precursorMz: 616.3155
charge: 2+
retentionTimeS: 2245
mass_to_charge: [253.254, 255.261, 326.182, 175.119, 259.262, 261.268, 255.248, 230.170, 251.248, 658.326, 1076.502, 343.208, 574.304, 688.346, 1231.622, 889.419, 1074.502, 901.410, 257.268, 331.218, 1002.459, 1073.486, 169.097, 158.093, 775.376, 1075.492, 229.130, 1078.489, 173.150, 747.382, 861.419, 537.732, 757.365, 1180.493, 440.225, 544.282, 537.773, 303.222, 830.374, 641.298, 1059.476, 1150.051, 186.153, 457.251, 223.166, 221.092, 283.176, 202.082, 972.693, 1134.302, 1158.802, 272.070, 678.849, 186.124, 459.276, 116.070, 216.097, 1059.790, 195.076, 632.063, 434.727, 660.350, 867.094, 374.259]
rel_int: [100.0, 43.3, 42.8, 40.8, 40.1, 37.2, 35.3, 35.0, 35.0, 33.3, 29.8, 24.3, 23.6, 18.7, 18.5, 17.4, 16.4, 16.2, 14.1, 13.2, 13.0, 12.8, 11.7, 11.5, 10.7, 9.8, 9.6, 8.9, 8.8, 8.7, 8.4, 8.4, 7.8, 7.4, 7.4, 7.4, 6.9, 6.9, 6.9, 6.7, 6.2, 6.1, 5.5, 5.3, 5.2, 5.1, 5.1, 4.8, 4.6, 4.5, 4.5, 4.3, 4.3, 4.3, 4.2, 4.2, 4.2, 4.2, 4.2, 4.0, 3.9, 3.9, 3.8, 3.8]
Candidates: {"(tmt)-TAGDNSNPAR": "confident"}
Molecular formula: C46[13C]4H83N16[15N]O19
Monoisotopic mass: 1230.6156 Da
Precursor error: +0.7 ppm
Cleavages seen: 8 of 9
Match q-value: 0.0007
Residues whose order the peaks leave open: P8-A9
Annotation:
158.09	y1-NH3
175.12	y1
229.13	y2-NH3
230.17	tag ion
303.22	a1
326.18	y3-NH3
331.22	b1
343.21	y3
374.26	a2
440.23	y4-NH3
457.25	y4
459.28	b3
544.28	y5
574.30	b4
641.30	y6-NH3
658.33	y6
660.35	a5
688.35	b5
747.38	a6
757.37	b6-H2O
775.38	b6
830.37	y8
889.42	b7
901.41	y9
1231.62	prec

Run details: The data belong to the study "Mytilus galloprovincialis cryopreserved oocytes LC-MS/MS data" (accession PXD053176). The sample was taken from Mytilus galloprovincialis. Sample details: material: oocytes; multiplexed conditions: seawater control, DMSO 1.5 M, ethylene glycol 1.5 M, each cryoprotectant with flash freezing or monitored slow freezing; fraction: 1. The protease here was trypsin. The spectra were recorded on LTQ Orbitrap Elite.